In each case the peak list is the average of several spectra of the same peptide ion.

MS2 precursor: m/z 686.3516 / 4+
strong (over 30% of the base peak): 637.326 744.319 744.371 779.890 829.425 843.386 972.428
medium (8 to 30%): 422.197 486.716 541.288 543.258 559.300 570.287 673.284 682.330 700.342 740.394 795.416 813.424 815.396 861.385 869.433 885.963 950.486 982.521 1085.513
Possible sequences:
  VHSAYDAVELVADVPGHIEAVASHAGK [fairly high, 90%]
Theoretical neutral mass: 2741.3773 Da
Explained intensity: 83%
Order taken from the database: V1-D6, D13-V14, P15-H17, A20-V21, A22-K27
Interpreted peaks:
  422.197 b8^2
  486.716 b9^2
  543.258 b10^2
  570.287 y6
  637.326 y13^2
  673.284 b6
  740.394 y8
  744.319 b7
  744.371 y15^2
  779.890 y16^2
  815.396 a8
  829.425 y17^2
  843.386 b8
  869.433 y9
  885.963 y18^2
  950.486 y19^2
  972.428 b9
  982.521 y10
  1085.513 b10

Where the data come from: This sample is of Zea mays origin. For these spectra the fragmentation method was CID.